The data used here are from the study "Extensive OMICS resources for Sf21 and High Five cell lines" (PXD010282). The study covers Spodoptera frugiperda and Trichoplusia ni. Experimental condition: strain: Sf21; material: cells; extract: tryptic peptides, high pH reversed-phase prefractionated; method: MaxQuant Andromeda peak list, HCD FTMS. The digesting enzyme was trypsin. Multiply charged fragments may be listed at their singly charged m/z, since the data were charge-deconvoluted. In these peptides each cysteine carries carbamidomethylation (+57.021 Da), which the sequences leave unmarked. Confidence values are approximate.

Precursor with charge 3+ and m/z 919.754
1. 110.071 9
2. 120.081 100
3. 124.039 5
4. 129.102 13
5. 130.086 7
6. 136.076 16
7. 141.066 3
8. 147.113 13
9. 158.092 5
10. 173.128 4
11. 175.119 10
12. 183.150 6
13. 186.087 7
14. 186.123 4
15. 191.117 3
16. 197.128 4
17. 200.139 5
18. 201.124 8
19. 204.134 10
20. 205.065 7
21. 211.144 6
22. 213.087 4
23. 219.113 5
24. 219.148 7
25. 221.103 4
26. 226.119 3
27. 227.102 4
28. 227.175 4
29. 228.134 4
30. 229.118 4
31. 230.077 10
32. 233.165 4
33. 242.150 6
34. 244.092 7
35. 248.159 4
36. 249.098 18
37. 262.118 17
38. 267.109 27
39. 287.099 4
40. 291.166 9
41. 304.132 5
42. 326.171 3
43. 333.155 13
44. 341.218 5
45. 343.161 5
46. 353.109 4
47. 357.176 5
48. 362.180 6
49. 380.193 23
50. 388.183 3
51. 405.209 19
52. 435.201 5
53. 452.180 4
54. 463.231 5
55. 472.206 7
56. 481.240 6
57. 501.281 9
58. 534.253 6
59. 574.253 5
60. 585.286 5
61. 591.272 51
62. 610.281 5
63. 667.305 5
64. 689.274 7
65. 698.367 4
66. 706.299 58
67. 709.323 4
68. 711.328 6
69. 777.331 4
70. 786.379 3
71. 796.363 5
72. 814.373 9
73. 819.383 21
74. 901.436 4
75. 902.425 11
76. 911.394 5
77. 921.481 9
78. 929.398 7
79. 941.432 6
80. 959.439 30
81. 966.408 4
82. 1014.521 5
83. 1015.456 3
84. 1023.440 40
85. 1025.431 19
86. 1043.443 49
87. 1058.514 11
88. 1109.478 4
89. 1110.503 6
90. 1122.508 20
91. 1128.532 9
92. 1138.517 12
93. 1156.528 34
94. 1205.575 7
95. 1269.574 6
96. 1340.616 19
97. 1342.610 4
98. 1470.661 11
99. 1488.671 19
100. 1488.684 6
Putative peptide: EHITEGFDNIFNAFVGM(ox)LN(deam)GENSGK - very high
PTMs: oxidation on M17 and deamidation on N19 | Theoretical neutral mass: 2756.2388 Da | Matched intensity: 80% | Bonds covered: 21 of 24 | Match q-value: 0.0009 | From protein: Prostaglandin reductase 1 (LOC118264099, A0A9R0EGE2) | Residues: 304-328 | Precursor neutral mass: 2756.240 Da
Annotated peaks:
  110.071 immonium H
  120.081 immonium F
  129.102 y1-H2O
  130.086 y1-NH3
  147.113 y1
  158.092 internal-NA-CO
  186.087 internal-NA
  186.123 y2-H2O
  191.117 internal-AF-CO
  200.139 internal-NI-CO
  201.124 internal-LN(deam)-CO
  204.134 y2
  205.065 internal-GM(ox)
  219.113 internal-AF
  228.134 internal-NI
  229.118 internal-LN(deam)
  230.077 internal-DN
  244.092 internal-EN
  249.098 b2-H2O
  262.118 internal-FN
  267.109 b2
  291.166 y3
  304.132 internal-VGM(ox)
  333.155 internal-FNA
  343.161 internal-DNI
  362.180 b3-H2O
  380.193 b3
  388.183 y4-NH3
  405.209 y4
  463.231 b4-H2O
  481.240 b4
  534.253 y5
  591.272 y6
  610.281 b5
  667.305 b6
  689.274 y7-NH3
  706.299 y7
  709.323 b12 2+
  786.379 a7
  796.363 b7-H2O
  814.373 b7
  819.383 y8
  902.425 y9-CH4SO
  911.394 b8-H2O
  929.398 b8
  959.439 y10-CH4SO
  1023.440 y10
  1025.431 b9-H2O
  1043.443 b9
  1058.514 y11-CH4SO
  1122.508 y11
  1128.532 a10
  1138.517 b10-H2O
  1156.528 b10
  1205.575 y12-CH4SO
  1269.574 y12
  1340.616 y13
  1470.661 b13-H2O
  1488.671 b13